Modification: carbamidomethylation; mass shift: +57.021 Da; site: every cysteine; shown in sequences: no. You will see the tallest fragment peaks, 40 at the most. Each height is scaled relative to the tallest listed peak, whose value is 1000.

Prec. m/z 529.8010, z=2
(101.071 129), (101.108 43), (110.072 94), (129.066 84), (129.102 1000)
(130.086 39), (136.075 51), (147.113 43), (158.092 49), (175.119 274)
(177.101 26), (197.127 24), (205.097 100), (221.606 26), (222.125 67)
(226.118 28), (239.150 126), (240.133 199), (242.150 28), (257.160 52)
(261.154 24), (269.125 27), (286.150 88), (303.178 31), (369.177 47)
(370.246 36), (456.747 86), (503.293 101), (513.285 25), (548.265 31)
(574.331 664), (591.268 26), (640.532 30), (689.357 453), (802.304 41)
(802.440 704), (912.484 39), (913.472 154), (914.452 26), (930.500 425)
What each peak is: 175.119 y1+ | 303.178 y2+ | 503.293 y4+ | 574.331 y5+ | 689.357 y6+ | 802.440 y7+ | 930.500 y8+ | 257.160 b2+ | 370.246 b3+ | 158.092 y1-NH3+ | 286.150 y2-NH3+ | 912.484 y8-H2O+ | 913.472 y8-NH3+ | 456.747 y8-H2O++ | 239.150 b2-H2O+ | 240.133 b2-NH3+ | 101.108 a1+ | 242.150 internal-QL | 101.071 imm(Q)
Possible peptides:
  KQLDASIQR, probability 99%
Precursor mass error: -0.5 ppm; Matched intensity: 66%; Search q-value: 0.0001; Protein match: Acetolactate synthase (NCU07982, V5INN6); Precursor neutral mass: 1057.587 Da; Order not fixed by the main ion series: S6-I7

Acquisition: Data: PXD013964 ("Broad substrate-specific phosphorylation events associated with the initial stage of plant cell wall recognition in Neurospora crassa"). The biological source of the sample is Neurospora crassa. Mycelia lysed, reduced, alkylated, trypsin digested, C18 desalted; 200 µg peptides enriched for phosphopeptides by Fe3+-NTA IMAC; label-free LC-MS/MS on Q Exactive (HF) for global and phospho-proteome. The peptides come from proteins digested with trypsin.